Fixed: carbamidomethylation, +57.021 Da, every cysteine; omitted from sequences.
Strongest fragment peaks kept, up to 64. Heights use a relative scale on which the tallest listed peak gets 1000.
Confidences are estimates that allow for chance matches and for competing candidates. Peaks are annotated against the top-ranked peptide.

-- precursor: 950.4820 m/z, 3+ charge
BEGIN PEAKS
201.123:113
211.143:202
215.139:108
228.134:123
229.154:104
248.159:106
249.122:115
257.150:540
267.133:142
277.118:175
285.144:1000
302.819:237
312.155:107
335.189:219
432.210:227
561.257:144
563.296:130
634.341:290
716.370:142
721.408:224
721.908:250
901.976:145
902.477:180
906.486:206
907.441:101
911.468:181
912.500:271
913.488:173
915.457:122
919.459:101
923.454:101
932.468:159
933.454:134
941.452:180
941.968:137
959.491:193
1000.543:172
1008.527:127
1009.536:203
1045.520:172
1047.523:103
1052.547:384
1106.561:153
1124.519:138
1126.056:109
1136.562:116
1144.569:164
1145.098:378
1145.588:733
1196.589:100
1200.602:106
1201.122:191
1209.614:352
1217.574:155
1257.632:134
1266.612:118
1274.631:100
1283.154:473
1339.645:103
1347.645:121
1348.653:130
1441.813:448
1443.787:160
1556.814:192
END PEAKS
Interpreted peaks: 248.16 -> y2, 335.19 -> y3, 563.30 -> y5, 634.34 -> y6, 1441.81 -> y13, 721.41 -> y13(2+), 1556.81 -> y14, 901.98 -> y16(2+), 959.49 -> y17(2+), 1052.55 -> y19(2+), 1145.10 -> y21(2+), 1209.61 -> y22(2+), 1283.15 -> y23(2+), 1347.65 -> y24(2+), 285.14 -> b2, 432.21 -> b3, 561.26 -> b4, 1136.56 -> y21-NH3(2+), 1200.60 -> y22-H2O(2+), 1201.12 -> y22-NH3(2+), 1274.63 -> y23-NH3(2+), 267.13 -> b2-H2O, 257.15 -> a2, 228.13 -> internal-NL, 249.12 -> internal-EF-CO, 277.12 -> internal-EF, 312.16 -> internal-VDP, 721.91 -> y13(2+) isotope, 902.48 -> y16(2+) isotope
Rank 1: (ac)-IEFEGQSVDFVDPNKQNLIAEVSTK (80%)

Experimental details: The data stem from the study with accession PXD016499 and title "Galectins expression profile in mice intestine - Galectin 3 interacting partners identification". Species sampled: Mus musculus. Recorded for this sample: strain: C57BL/6; material: jejunum enterocytes. The protein sample was treated with trypsin for digestion. MS/MS fragmentation: HCD.